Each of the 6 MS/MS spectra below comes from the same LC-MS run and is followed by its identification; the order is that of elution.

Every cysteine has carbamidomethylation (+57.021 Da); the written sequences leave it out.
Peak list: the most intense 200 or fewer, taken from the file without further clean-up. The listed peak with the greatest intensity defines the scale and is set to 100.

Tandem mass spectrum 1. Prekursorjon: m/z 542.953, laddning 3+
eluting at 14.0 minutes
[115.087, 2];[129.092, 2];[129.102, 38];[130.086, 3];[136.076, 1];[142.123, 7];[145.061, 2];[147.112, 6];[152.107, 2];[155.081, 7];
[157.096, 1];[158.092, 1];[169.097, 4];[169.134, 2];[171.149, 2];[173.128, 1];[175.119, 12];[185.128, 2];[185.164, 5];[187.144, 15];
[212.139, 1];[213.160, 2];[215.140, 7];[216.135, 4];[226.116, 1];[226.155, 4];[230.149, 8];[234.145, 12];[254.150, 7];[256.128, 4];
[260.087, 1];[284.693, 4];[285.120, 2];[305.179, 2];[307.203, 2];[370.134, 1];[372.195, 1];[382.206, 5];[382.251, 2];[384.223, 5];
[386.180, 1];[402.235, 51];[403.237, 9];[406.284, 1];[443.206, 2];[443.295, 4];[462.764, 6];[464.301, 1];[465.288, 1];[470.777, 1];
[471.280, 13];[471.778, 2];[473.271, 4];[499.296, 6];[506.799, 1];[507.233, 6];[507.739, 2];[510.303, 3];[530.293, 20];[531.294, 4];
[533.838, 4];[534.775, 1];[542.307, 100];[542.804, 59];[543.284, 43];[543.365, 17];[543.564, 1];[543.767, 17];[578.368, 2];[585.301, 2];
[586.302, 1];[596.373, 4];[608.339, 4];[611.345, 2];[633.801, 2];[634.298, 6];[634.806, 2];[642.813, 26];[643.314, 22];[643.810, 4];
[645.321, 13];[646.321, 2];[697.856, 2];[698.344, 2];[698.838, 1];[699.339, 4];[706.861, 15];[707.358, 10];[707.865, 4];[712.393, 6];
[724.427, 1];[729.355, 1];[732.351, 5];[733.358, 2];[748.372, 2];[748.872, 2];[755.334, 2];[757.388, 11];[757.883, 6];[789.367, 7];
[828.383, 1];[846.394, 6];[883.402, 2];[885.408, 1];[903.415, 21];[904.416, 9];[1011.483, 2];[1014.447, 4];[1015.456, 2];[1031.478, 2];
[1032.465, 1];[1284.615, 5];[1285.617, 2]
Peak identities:
y1-H2O: 129.102
y1-NH3: 130.086
internal GS: 145.061
y1: 147.112
internal PG: 155.081
internal GV: 157.096
internal AP: 169.097
a2: 187.144
internal TK-H2O: 212.139
b2: 215.140
y2-H2O: 216.135
internal KP: 226.155
internal TK: 230.149
y2: 234.145
internal PGV: 254.150
internal PAS: 256.128
internal GSD: 260.087
y3: 305.179
internal PGVQ: 382.206
y4-H2O: 384.223
y9-H2O++: 386.180
y4: 402.235
y4 isotope: 403.237
y11-H2O++: 443.206
y5: 473.271
y12-H2O++: 507.233
y12-H2O++ isotope: 507.739
y6: 530.293
y6 isotope: 531.294
b6-H2O: 578.368
b6: 596.373
y15-H2O++: 633.801
y15-NH3++: 634.298
y15++: 642.813
y15++ isotope: 643.314
y15++ 2nd isotope: 643.810
y7: 645.321
y7 isotope: 646.321
y16-H2O++: 697.856
y16-NH3++: 698.344
y16++: 706.861
y16++ isotope: 707.358
y16++ 2nd isotope: 707.865
b7: 724.427
y8: 732.351
y8 isotope: 733.358
y17-H2O++: 748.372
y17-NH3++: 748.872
y17++: 757.388
y17++ isotope: 757.883
y9: 789.367
y10-H2O: 828.383
y10: 846.394
y11-H2O: 885.408
y11: 903.415
y11 isotope: 904.416
y12-NH3: 1014.447
y12-NH3 isotope: 1015.456
y12: 1031.478
y15: 1284.615
y15 isotope: 1285.617
Shortlist: {"LTKPGVQGGGSDGAPASK": "high"}
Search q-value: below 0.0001

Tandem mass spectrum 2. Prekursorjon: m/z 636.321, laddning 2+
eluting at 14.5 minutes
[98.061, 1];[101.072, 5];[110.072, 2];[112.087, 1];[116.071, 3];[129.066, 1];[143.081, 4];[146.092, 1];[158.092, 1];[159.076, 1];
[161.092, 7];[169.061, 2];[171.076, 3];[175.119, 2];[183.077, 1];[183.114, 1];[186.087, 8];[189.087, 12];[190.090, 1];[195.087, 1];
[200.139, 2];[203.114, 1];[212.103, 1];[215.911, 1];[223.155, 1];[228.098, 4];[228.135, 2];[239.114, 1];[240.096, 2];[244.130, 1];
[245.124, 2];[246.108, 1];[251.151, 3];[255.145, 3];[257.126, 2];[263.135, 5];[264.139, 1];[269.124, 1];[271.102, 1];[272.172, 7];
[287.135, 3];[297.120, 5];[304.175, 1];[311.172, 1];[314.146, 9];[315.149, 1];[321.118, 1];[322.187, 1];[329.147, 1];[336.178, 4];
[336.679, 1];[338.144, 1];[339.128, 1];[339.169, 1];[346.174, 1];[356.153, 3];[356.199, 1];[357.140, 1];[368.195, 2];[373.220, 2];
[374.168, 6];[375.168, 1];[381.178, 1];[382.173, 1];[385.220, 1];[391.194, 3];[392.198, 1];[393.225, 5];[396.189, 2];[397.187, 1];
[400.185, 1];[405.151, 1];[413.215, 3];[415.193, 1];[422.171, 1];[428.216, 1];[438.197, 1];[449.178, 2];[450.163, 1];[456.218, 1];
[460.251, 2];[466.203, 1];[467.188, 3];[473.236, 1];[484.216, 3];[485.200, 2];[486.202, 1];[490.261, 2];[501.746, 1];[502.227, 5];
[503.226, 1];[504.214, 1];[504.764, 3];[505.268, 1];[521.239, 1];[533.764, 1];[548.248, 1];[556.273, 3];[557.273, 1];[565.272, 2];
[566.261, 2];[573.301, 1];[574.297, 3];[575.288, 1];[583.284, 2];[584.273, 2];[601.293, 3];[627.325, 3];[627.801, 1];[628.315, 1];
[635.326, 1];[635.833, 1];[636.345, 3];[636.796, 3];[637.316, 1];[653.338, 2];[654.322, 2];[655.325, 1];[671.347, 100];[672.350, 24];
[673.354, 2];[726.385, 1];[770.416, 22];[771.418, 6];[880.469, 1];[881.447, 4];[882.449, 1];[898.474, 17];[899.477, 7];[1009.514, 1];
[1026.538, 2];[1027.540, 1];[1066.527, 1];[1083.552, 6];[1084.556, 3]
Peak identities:
immonium Q: 101.072
immonium R-NH3: 112.087
y1-NH3: 158.092
internal TG: 159.076
a2: 161.092
b2-H2O: 171.076
y1: 175.119
internal GQ: 186.087
b2: 189.087
b2 isotope: 190.090
internal QV-CO: 200.139
internal PN: 212.103
b3-H2O: 228.098
internal QV: 228.135
b3: 246.108
y2-NH3: 255.145
internal QQ: 257.126
internal TGQ-H2O: 269.124
y2: 272.172
internal TGQ: 287.135
internal VPN: 311.172
internal GQQ: 314.146
internal GQQ isotope: 315.149
y6++: 336.178
y6++ isotope: 336.679
a4: 346.174
b4-H2O: 356.153
b4-NH3: 357.140
y3: 373.220
b4: 374.168
b4 isotope: 375.168
internal PNST: 400.185
internal GQQV: 413.215
internal TGQQ: 415.193
y4: 460.251
b5-H2O: 484.216
b5-NH3: 485.200
b5-NH3 isotope: 486.202
b5: 502.227
b5 isotope: 503.226
y9-H2O++: 504.764
y9-H2O++ isotope: 505.268
y10-NH3++: 533.764
a6: 573.301
y5: 574.297
b6-H2O: 583.284
b6-NH3: 584.273
b6: 601.293
p-NH3++: 627.801
y6-H2O: 653.338
y6-NH3: 654.322
y6-NH3 isotope: 655.325
y6: 671.347
y6 isotope: 672.350
y6 2nd isotope: 673.354
y7: 770.416
y7 isotope: 771.418
y8-H2O: 880.469
y8-NH3: 881.447
y8-NH3 isotope: 882.449
y8: 898.474
y8 isotope: 899.477
y9-NH3: 1009.514
y9: 1026.538
y9 isotope: 1027.540
y10-NH3: 1066.527
y10: 1083.552
y10 isotope: 1084.556
Shortlist: {"STGQQVPNSTPR": "high"}
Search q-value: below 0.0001

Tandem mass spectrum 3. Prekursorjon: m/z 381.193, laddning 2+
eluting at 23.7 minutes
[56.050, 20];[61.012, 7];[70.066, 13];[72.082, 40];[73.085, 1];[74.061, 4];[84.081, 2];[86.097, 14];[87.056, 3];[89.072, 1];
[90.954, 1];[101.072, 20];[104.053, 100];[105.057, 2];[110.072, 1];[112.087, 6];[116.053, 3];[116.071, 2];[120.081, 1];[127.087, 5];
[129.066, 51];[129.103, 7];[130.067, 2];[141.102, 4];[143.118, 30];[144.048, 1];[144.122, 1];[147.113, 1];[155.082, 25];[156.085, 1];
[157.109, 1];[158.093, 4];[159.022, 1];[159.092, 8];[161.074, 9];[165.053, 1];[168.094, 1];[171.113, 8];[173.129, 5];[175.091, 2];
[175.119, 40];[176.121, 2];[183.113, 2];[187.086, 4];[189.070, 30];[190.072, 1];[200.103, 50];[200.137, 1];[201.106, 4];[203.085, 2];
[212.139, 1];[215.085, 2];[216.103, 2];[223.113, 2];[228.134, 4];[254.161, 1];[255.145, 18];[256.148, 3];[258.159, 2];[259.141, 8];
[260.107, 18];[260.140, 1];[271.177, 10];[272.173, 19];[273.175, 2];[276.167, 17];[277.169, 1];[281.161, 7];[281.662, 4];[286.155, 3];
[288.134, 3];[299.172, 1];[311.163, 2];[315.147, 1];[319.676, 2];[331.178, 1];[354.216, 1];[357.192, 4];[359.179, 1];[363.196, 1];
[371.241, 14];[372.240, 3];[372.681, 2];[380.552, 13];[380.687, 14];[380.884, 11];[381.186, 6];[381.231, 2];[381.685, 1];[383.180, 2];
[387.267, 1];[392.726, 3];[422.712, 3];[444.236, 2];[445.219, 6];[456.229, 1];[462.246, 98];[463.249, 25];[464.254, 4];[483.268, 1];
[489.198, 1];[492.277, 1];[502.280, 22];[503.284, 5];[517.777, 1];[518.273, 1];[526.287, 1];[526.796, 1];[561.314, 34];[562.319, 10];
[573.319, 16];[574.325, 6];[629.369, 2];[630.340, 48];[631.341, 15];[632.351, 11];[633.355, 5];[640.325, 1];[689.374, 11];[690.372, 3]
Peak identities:
immonium P: 70.066
immonium V: 72.082
immonium V isotope: 73.085
immonium M: 104.053
immonium M isotope: 105.057
immonium R-NH3: 112.087
y1-H2O: 157.109
y1-NH3: 158.093
a2: 161.074
internal AM-CO: 175.091
y1: 175.119
y1 isotope: 176.121
b2: 189.070
b2 isotope: 190.072
internal AM: 203.085
y2-H2O: 254.161
y2-NH3: 255.145
y2-NH3 isotope: 256.148
b3: 260.107
y2: 272.173
y2 isotope: 273.175
y3-NH3: 354.216
y3: 371.241
y3 isotope: 372.240
p-NH3++: 372.681
y4: 502.280
y4 isotope: 503.284
y5: 573.319
y5 isotope: 574.325
y6: 630.340
y6 isotope: 631.341
Shortlist: {"MGAMVPR": "high"}
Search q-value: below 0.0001
Further peaks fit a co-eluting peptide: AGAVWTR/2 at m/z 380.71, with b2 129.066, b3 200.103, y2 276.167, b4 299.172, y3 462.246, y4 561.314, y5 632.351, y6 689.374

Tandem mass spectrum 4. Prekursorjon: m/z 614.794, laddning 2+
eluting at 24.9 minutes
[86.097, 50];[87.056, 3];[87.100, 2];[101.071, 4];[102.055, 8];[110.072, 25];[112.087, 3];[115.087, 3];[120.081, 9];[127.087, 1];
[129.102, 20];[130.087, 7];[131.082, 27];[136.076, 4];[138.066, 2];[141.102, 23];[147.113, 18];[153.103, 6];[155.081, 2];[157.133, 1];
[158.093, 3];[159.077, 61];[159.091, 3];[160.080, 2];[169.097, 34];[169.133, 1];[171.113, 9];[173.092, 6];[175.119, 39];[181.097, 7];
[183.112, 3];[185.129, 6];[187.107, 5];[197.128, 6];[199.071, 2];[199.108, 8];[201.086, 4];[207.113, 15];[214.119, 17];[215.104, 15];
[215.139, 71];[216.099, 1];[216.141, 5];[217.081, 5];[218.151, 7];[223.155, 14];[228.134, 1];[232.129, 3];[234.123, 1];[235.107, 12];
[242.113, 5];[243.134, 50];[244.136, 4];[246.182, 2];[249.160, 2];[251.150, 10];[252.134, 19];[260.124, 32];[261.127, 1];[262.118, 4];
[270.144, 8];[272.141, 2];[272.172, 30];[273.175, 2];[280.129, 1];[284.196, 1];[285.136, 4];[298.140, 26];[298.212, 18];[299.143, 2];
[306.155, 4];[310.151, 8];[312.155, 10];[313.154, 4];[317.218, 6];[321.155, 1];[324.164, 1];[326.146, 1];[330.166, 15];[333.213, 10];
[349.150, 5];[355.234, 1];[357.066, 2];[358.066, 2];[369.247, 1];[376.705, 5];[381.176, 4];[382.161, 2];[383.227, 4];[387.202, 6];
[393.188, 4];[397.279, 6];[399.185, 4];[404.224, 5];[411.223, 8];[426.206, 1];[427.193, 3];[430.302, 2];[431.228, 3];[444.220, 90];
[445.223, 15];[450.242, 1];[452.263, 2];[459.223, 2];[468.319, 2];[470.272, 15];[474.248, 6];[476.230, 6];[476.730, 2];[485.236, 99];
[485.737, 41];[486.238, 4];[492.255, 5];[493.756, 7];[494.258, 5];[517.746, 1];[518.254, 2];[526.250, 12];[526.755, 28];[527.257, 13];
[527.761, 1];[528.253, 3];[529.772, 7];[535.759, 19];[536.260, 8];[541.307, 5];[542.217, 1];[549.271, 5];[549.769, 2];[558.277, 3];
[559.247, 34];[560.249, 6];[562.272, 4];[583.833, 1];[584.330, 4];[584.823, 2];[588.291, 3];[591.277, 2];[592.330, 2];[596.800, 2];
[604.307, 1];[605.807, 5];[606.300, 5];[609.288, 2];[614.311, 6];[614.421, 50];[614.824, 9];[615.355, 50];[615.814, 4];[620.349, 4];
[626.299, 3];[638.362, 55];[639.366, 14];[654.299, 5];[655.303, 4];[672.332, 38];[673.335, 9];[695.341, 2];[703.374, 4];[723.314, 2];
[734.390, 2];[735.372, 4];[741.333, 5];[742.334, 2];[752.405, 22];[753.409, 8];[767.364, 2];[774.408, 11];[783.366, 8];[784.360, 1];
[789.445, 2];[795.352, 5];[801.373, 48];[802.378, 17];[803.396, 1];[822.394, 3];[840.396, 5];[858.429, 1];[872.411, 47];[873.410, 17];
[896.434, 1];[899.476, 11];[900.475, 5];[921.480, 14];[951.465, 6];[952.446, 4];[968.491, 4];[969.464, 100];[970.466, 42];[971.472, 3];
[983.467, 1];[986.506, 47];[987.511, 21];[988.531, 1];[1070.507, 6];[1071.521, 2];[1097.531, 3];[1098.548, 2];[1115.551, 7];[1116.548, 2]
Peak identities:
immonium L/I: 86.097
immonium L/I isotope: 87.100
immonium E: 102.055
immonium R-NH3: 112.087
internal GP-CO: 127.087
a2: 131.082
internal PA-CO: 141.102
internal GP: 155.081
y1-NH3: 158.093
b2: 159.077
b2 isotope: 160.080
internal PA: 169.097
internal TP-CO: 171.113
internal AT: 173.092
y1: 175.119
internal TP-H2O: 181.097
internal TP: 199.108
internal AE: 201.086
internal EL-CO: 215.139
internal EL-CO isotope: 216.141
a3: 232.129
b3-H2O: 242.113
internal EL: 243.134
internal EL isotope: 244.136
internal ATP-H2O: 252.134
b3: 260.124
b3 isotope: 261.127
internal ATP: 270.144
internal PAE-H2O: 280.129
internal PAE: 298.140
internal PAE isotope: 299.143
y3: 387.202
internal TPAE: 399.185
internal PAEL: 411.223
y4-H2O: 426.206
y4-NH3: 427.193
y4: 444.220
y4 isotope: 445.223
y9-H2O++: 476.230
y9-H2O++ isotope: 476.730
y9++: 485.236
y9++ isotope: 485.737
y9++ 2nd isotope: 486.238
internal PAELD: 526.250
y10-H2O++: 526.755
y10-H2O++ isotope: 527.257
y10-H2O++ 2nd isotope: 527.761
y10++: 535.759
y10++ isotope: 536.260
y5-NH3: 542.217
y5: 559.247
y5 isotope: 560.249
y11-H2O++: 562.272
y6: 672.332
y6 isotope: 673.335
b8-H2O: 767.364
y7-H2O: 783.366
y7: 801.373
y7 isotope: 802.378
y8: 872.411
y8 isotope: 873.410
y9-NH3: 952.446
y9: 969.464
y9 isotope: 970.466
y9 2nd isotope: 971.472
y10: 1070.507
Shortlist: {"SATPAELDGPDR": "high"}
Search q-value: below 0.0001

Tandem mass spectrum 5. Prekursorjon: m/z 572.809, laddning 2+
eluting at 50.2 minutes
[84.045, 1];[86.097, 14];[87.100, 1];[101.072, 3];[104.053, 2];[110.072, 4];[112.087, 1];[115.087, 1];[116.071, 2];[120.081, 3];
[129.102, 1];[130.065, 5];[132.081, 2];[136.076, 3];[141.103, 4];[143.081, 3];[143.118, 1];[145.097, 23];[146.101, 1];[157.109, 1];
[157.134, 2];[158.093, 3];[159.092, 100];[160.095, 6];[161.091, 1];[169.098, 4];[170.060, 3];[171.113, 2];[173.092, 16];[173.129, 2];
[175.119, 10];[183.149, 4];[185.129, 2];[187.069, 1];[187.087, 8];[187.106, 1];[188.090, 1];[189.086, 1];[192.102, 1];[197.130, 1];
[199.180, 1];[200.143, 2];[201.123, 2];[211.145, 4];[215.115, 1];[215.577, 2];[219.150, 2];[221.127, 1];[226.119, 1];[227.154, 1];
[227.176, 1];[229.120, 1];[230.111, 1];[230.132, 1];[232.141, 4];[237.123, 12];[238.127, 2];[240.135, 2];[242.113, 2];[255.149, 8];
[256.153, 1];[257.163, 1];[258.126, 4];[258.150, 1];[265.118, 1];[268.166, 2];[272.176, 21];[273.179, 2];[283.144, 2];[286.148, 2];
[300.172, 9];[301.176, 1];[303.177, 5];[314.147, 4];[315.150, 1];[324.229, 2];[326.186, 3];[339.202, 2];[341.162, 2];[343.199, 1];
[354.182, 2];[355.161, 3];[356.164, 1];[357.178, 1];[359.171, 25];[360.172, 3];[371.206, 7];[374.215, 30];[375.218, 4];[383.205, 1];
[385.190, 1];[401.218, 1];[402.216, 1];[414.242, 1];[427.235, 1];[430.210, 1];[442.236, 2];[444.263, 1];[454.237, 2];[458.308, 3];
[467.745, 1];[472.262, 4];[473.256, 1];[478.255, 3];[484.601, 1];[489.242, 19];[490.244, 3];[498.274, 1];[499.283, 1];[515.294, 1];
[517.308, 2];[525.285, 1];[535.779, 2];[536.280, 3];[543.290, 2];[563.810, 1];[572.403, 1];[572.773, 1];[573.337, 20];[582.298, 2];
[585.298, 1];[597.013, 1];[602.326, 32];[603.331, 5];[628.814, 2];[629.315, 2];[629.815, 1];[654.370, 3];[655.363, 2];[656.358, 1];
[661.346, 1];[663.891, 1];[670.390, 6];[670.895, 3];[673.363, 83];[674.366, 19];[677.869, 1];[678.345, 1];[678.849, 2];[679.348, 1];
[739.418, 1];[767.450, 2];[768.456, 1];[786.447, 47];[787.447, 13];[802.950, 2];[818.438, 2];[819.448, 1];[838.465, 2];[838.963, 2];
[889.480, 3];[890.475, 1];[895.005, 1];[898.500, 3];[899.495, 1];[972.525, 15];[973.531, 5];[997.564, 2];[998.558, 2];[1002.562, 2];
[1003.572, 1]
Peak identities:
immonium L/I: 86.097
immonium L/I isotope: 87.100
immonium R-NH3: 112.087
internal AA-CO: 115.087
internal AA: 143.081
a2: 145.097
a2 isotope: 146.101
y1-H2O: 157.109
internal LA-CO: 157.134
y1-NH3: 158.093
immonium W: 159.092
immonium W isotope: 160.095
b2: 173.092
y1: 175.119
internal LA: 185.129
internal DA: 187.069
internal LD-CO: 201.123
y2-NH3: 215.115
internal LD: 229.120
y2: 232.141
internal WL-CO: 272.176
internal WL-CO isotope: 273.179
y3-NH3: 286.148
internal WL: 300.172
internal WL isotope: 301.176
y3: 303.177
b3-H2O: 341.162
b3: 359.171
b3 isotope: 360.172
internal AWL: 371.206
y4: 374.215
y4 isotope: 375.218
y9-NH3++: 478.255
y5: 489.242
y5 isotope: 490.244
a5: 515.294
b5-H2O: 525.285
b5: 543.290
p-H2O++: 563.810
y6-NH3: 585.298
y6: 602.326
y6 isotope: 603.331
y7: 673.363
y7 isotope: 674.366
y8: 786.447
y8 isotope: 787.447
y9: 972.525
y9 isotope: 973.531
Shortlist: {"TAWLALDAAGR": "high"}
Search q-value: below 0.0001

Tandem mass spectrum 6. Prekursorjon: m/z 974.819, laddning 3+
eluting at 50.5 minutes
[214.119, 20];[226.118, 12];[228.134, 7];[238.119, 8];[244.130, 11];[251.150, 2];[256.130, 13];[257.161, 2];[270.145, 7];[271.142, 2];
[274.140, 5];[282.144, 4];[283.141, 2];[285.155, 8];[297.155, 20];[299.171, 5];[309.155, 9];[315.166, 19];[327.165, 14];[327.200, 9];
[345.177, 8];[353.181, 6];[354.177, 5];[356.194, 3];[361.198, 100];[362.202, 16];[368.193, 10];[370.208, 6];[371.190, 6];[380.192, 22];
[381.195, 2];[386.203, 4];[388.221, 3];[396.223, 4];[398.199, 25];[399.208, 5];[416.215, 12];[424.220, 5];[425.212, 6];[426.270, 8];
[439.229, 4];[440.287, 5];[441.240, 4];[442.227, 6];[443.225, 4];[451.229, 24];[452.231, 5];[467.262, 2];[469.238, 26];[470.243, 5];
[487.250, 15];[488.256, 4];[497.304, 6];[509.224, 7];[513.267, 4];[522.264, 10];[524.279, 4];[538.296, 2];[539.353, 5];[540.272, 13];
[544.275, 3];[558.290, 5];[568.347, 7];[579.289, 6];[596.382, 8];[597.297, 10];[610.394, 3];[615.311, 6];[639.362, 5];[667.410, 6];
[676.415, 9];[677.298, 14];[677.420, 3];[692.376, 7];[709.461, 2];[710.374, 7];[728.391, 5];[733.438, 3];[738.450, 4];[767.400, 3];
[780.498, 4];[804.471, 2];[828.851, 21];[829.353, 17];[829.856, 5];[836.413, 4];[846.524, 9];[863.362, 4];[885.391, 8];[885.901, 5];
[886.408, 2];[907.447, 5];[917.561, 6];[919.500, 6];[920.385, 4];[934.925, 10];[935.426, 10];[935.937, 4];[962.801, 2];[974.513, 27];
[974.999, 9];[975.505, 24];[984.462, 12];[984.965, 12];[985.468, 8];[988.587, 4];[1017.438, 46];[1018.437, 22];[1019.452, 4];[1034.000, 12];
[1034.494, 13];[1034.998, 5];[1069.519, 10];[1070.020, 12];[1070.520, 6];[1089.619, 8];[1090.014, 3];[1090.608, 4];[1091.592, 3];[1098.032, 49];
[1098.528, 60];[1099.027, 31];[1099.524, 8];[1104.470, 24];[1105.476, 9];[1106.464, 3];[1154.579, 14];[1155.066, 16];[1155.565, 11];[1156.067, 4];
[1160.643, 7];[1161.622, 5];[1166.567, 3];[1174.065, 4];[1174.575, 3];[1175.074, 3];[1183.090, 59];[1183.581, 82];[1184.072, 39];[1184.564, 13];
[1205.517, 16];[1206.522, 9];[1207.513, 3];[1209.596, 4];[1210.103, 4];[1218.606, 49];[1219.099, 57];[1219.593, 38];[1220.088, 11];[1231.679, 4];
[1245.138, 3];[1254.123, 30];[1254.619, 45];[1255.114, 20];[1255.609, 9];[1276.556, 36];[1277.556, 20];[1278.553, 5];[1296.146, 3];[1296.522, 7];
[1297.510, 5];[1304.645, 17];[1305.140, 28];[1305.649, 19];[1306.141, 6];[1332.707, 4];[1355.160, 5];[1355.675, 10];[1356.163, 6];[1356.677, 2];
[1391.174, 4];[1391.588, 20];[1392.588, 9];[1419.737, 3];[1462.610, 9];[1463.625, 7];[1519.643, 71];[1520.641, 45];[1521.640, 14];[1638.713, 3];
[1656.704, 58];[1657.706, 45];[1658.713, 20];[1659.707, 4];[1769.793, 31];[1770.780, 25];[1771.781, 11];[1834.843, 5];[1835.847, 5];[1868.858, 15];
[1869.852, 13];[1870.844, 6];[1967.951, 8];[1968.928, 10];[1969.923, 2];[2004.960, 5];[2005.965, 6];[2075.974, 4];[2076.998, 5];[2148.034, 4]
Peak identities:
b3: 214.119
internal AAT-H2O: 226.118
internal GLG: 228.134
internal AAT: 244.130
internal IH: 251.150
internal ATT-H2O: 256.130
internal ATT: 274.140
b4-H2O: 297.155
internal AGLG: 299.171
b4: 315.166
internal AATT: 345.177
y2: 361.198
y2 isotope: 362.202
a5: 388.221
b5-H2O: 398.199
b5: 416.215
b6-H2O: 469.238
b6-H2O isotope: 470.243
b6: 487.250
b6 isotope: 488.256
y10++: 509.224
b7-H2O: 540.272
b7: 558.290
b8-H2O: 597.297
b8: 615.311
y6: 677.298
b9-H2O: 710.374
b9: 728.391
b10-H2O: 767.400
y17++: 828.851
y17++ isotope: 829.353
y17++ 2nd isotope: 829.856
y8: 863.362
y18++: 885.391
y9: 920.385
y19++: 934.925
y19++ isotope: 935.426
y20++: 984.462
y20++ isotope: 984.965
y20++ 2nd isotope: 985.468
y10: 1017.438
y10 isotope: 1018.437
y21++: 1034.000
y21++ isotope: 1034.494
y21++ 2nd isotope: 1034.998
y22++: 1069.519
y22++ isotope: 1070.020
y22++ 2nd isotope: 1070.520
y23++: 1098.032
y23++ isotope: 1098.528
y23++ 2nd isotope: 1099.027
y23++ 3rd isotope: 1099.524
y11: 1104.470
y11 isotope: 1105.476
y24++: 1154.579
y25-H2O++: 1174.065
y25-H2O++ isotope: 1174.575
y25-H2O++ 2nd isotope: 1175.074
y25++: 1183.090
y25++ isotope: 1183.581
y12: 1205.517
y12 isotope: 1206.522
y26-H2O++: 1209.596
y26-H2O++ isotope: 1210.103
y26++: 1218.606
y26++ isotope: 1219.099
y26++ 2nd isotope: 1219.593
y26++ 3rd isotope: 1220.088
y27++: 1254.123
y27++ isotope: 1254.619
y27++ 2nd isotope: 1255.114
y27++ 3rd isotope: 1255.609
y13: 1276.556
y13 isotope: 1277.556
y13 2nd isotope: 1278.553
y28-NH3++: 1296.146
y28++: 1304.645
y28++ isotope: 1305.140
y28++ 2nd isotope: 1305.649
y28++ 3rd isotope: 1306.141
y29++: 1355.160
y14: 1391.588
y14 isotope: 1392.588
y15: 1462.610
y15 isotope: 1463.625
y16: 1519.643
y16 isotope: 1520.641
y16 2nd isotope: 1521.640
y17-H2O: 1638.713
y17: 1656.704
y17 isotope: 1657.706
y17 2nd isotope: 1658.713
y17 3rd isotope: 1659.707
y18: 1769.793
y19: 1868.858
y19 isotope: 1869.852
y19 2nd isotope: 1870.844
y20: 1967.951
Shortlist: {"AAATTAAGLGAVVVIHGADATSPGGESGGDWR": "high"}
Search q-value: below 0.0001

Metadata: The analysed material came from Frankia alni ACN14a. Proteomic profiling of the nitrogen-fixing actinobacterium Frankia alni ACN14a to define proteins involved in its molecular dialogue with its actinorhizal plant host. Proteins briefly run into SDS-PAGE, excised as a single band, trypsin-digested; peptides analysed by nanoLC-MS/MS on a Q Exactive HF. Sample conditions: strain: ACN14a. Protease used: trypsin.